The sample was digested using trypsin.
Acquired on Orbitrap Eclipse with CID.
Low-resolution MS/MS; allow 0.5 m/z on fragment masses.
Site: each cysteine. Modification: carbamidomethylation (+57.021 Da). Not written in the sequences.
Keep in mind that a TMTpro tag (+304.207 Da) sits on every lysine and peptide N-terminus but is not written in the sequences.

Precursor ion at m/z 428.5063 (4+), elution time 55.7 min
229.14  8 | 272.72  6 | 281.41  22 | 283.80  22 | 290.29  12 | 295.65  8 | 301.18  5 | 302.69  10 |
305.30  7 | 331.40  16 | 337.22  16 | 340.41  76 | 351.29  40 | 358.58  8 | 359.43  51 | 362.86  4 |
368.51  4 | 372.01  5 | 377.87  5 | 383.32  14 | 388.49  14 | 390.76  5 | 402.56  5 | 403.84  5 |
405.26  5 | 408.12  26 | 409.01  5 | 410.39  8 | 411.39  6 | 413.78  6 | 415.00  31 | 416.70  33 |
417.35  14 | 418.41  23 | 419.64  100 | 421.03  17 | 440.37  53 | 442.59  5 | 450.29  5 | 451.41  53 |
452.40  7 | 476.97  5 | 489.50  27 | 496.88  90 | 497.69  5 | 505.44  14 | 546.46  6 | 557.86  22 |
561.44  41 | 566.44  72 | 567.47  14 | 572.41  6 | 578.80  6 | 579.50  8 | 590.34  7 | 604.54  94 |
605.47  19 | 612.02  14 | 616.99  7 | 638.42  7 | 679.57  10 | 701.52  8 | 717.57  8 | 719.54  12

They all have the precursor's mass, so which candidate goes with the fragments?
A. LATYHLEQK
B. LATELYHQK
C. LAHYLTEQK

(B)
For the b and y ions, the match counts are 11 for A, 15 for B and 9 for C.

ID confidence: firm, 99%
Peaks accounted for:
496.88  y_5 2+
451.41  y_1
440.37  y_4 2+
561.44  y_6 2+ or y_2-H2O
351.29  b_4-H2O 2+
416.70  b_5 2+
489.50  b_2
418.41  b_1
557.86  b_7-H2O 2+
612.02  y_7 2+
290.29  y_2 2+
719.54  b_4
579.50  y_2
452.40  y_1 13C
590.34  b_3